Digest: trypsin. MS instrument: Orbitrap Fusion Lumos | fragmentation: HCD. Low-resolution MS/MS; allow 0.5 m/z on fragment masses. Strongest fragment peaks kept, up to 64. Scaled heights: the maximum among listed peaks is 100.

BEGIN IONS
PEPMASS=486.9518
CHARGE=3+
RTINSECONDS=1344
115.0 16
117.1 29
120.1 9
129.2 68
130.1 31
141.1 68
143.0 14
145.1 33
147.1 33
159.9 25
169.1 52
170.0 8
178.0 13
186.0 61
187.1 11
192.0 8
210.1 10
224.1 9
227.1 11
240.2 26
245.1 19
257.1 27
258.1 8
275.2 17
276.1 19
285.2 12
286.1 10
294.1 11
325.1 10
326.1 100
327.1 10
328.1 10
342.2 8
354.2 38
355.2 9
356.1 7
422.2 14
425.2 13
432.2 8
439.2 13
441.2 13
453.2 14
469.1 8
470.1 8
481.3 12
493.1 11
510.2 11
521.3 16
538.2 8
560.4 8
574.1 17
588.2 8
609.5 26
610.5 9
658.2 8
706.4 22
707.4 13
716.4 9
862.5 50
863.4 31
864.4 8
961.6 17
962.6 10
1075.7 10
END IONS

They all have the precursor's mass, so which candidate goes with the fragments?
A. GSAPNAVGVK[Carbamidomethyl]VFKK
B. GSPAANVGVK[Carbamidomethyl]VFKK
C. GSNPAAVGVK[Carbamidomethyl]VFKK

B, sequence GSPAANVGVK[Carbamidomethyl]VFKK.

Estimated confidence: probable, 90%
Assigned peaks:
  117.1 a2
  120.1 imm. F
  129.2 y1-H2O
  145.1 b2
  147.1 y1
  224.1 b3-H2O
  275.2 y2
  354.2 y5 2+
  422.2 y3
  439.2 y12 3+
  510.2 b11-H2O 2+
  521.3 y4
  538.2 y9 2+
  574.1 y10 2+
  609.5 y11 2+
  658.2 y12 2+
  706.4 y5
  862.5 y7
  863.4 y7 M+1
  961.6 y8
  962.6 y8 M+1
  1075.7 y9